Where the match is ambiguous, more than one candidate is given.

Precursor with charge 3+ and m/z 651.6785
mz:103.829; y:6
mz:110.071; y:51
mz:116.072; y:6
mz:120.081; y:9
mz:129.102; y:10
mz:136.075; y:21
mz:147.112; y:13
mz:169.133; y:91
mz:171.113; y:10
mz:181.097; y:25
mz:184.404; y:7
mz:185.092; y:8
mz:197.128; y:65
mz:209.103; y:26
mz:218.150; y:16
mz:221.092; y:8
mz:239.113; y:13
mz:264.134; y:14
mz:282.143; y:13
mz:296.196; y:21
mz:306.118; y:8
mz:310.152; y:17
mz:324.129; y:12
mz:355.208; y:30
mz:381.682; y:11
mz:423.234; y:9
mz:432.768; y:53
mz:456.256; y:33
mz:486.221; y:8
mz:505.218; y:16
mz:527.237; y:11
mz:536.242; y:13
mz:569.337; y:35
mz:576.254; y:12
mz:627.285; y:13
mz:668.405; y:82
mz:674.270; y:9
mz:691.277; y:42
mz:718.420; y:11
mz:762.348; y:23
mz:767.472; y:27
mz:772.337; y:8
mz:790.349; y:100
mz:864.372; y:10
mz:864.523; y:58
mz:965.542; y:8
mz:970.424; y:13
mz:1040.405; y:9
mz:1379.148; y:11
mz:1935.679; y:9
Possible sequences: {"YGFHADVPTTPVVITHAK": "firm"}
Formula: C91H137N23O25
Precursor mass error: -1.0 ppm
Cleavages seen: 13 of 17
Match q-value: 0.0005
Precursor neutral mass: 1952.014 Da
Stretches of unproven order: Y1-G2, F3-H4, P8-T10
Explained peaks: y1 147.11 | y2 218.15 | y3 355.21 | y4 456.26 | y5 569.34 | y6 668.41 | y7 767.47 | y8 864.52 | y8^2 432.77 | b2 221.09 | b4 505.22 | b5 576.25 | b6 691.28 | b7 790.35 | y1-H2O 129.10 | b7-H2O 772.34 | b10-H2O^2 536.24 | internal VP-CO 169.13 | internal VP 197.13 | internal HA 209.10 | internal TH 239.11 | internal PVV 296.20 | internal THA 310.15 | internal HAD 324.13 | internal ITHA 423.23 | immonium H 110.07 | immonium F 120.08 | immonium Y 136.08

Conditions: Protein cleavage by trypsin. These are HCD spectra acquired on Q Exactive.